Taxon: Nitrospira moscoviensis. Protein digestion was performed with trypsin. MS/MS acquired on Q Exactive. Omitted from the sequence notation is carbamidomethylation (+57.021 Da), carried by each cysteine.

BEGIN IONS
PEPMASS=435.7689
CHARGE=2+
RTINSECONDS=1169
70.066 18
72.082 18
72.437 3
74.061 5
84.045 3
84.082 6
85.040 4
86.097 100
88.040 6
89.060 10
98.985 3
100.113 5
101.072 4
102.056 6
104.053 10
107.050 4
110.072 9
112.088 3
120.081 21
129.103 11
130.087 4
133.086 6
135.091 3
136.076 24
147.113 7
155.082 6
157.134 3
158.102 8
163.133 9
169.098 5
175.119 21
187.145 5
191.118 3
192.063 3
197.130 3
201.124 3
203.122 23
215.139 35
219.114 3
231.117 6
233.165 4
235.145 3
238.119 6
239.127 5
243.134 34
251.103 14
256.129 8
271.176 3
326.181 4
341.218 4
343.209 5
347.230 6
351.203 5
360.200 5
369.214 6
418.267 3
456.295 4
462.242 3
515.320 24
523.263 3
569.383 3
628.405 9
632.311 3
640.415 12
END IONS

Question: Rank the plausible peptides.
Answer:
#1 LEIPASIK 99%

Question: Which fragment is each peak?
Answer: y_1 147.113, y_3 347.230, y_4 418.267, y_5 515.320, y_6 628.405, b_2 243.134, y_1-H2O 129.103, y_1-NH3 130.087, y_4-NH3(2+) 201.124, a_2 215.139, internal-PAS-H2O 238.119, internal-PAS 256.129, internal-IPAS 369.214, imm P 70.066, imm E-H2O 84.045, imm K-NH3 84.082, imm L/I 86.097, imm E 102.056